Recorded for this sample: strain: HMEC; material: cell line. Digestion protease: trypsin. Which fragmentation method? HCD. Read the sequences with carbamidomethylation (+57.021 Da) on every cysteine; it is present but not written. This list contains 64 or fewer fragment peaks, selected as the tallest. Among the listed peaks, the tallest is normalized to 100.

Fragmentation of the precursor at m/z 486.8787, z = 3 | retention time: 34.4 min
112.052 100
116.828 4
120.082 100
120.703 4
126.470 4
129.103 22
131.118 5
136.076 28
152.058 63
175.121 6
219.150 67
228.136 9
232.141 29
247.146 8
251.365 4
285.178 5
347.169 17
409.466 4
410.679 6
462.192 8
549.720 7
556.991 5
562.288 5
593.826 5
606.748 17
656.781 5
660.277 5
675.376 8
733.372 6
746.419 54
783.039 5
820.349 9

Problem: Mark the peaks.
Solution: 175.121 [y1], 232.141 [y2], 347.169 [y3], 462.192 [y4], 820.349 [y7], 410.679 [y7++], 549.720 [y9++], 606.748 [y10++], 247.146 [b2], 219.150 [a2], 120.082 [imm. F], 136.076 [imm. Y]

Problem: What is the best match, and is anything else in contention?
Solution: FVNDYDKDN(+0.98)DGR
ID confidence: 99%
Other possibilities: none in contention

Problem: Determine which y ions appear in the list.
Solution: y1, y2, y3, y4, y7, y9 and y10.

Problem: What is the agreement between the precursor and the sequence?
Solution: The error is +5.7 ppm relative to the theoretical m/z of 486.8759.